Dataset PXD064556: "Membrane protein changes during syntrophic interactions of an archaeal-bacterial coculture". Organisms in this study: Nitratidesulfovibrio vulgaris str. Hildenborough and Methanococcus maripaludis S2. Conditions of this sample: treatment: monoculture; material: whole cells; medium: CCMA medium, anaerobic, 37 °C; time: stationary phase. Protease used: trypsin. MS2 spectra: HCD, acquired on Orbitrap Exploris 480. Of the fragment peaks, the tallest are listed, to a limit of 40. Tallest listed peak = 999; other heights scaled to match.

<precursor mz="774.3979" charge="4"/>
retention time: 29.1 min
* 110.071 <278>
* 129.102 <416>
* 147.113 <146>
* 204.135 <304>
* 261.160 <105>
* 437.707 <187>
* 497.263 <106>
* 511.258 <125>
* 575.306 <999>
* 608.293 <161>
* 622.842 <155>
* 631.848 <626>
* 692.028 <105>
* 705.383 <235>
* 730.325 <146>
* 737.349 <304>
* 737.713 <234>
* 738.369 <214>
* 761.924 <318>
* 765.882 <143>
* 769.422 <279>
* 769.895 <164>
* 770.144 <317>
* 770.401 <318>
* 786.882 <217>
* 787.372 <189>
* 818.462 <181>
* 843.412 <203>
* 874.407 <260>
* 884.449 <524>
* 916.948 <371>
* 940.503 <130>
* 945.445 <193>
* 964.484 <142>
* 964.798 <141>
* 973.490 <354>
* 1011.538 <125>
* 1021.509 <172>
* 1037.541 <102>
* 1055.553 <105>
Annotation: {"H immonium": 110.071, "y1-18": 129.102, "y1": 147.113, "y2": 204.135, "int. LF": 261.160, "y8^2+": 437.707, "b9^2+": 511.258, "b10^2+": 575.306, "y12^2+": 608.293, "b11-18^2+": 622.842, "b11^2+": 631.848, "y19^3+": 692.028, "b12^2+": 705.383, "y14^2+": 730.325, "y7": 737.349, "y20^3+": 737.713, "b13^2+": 761.924, "b7": 769.422, "precursor-18^4+": 769.895, "precursor-17^4+": 770.144, "precursor-17^4+ isotope": 770.401, "b14^2+": 818.462, "y16^2+": 843.412, "y8": 874.407, "b8": 884.449, "y17^2+": 916.948, "b16^2+": 940.503, "y9": 945.445, "b26^3+": 964.484, "y18^2+": 973.490, "b18^2+": 1011.538, "b9": 1021.509, "y19^2+": 1037.541}
Call: ALREIADDHKLFLIEDAAQAHGAEFEGK
Match confidence: high
Modifications: none | Formula: C137H212N38O44 | Calculated mass: 3093.5520 Da | Intensity explained: 89% | Cleavages seen: 15 of 27 | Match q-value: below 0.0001 | From protein: DegT/DnrJ/EryC1/StrS aminotransferase (aspB-like1, Q6M0C0) | Residues: 136-163 | Measured neutral mass: 3093.562 Da